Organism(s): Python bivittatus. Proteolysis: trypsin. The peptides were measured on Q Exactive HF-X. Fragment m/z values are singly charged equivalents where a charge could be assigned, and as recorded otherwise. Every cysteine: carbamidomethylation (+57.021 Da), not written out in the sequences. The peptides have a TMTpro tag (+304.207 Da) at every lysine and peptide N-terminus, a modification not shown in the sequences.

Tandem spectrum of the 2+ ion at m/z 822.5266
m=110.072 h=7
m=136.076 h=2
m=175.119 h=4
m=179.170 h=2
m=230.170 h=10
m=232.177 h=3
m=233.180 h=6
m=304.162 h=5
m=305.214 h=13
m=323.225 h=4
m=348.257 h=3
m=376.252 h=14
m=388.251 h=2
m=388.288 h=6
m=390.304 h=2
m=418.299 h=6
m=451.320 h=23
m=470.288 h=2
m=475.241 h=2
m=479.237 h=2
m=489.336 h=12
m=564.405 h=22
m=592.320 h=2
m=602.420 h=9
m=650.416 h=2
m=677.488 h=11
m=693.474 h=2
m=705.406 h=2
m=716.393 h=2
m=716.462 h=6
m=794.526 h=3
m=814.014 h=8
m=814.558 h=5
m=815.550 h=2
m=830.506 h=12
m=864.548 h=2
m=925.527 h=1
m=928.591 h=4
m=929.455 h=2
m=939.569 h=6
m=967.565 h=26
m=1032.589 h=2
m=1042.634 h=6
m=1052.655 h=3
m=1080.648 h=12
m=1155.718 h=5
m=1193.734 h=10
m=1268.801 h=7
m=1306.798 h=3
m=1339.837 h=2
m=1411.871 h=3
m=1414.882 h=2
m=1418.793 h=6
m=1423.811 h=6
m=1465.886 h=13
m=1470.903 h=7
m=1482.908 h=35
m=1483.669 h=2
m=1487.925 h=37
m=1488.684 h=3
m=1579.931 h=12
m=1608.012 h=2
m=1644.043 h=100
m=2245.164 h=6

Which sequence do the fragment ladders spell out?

The neutral mass of the precursor (m/z 822.5266, 2+) is 1643.039 Da.

y-ion ladder, read starting at the C-terminus, from H2O plus a proton (19.018):
y1 451.320: +432.302 = K(+304.21)
y2 564.405: +113.085 = L/I
y3 677.488: +113.083 = L/I
y5 928.591: +251.103 = a gap consistent with H + N
y6 1042.634: +114.043 = N
y7 1155.718: +113.084 = L/I
y8 1268.801: +113.083 = L/I
Mass difference, last y ion to MH+: 375.24 = A with the terminal +304.21

The b ladder begins at 1.007 (a proton) and is read from the N-terminus:
b1 376.252: +375.245 = A with the terminal +304.21
b2 489.336: +113.084 = L/I
b3 602.420: +113.084 = L/I
b4 716.462: +114.042 = N
b5 830.506: +114.044 = N
b6 967.565: +137.059 = H
b7 1080.648: +113.083 = L/I
b8 1193.734: +113.086 = L/I
Gap from the last b ion to MH+ - H2O: 432.30 = K(+304.21)

Spectrum assigned to ALLNNHILK (calc. 1643.038 Da). Telling L from I takes more than these masses.

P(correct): 99%
Peak assignments:
imm. H	110.07
whole tag	305.21
a1+	348.26
b1+	376.25
y1+	451.32
internal LNNH	479.24
b2+	489.34
y2+	564.41
b3+	602.42
y3+	677.49
b4+	716.46
precursor-NH3++	814.01
b5+	830.51
y5+	928.59
a6+	939.57
b6+	967.57
y6+	1042.63
a7+	1052.66
b7+	1080.65
y7+	1155.72
b8+	1193.73
y8+	1268.80
precursor+	1644.04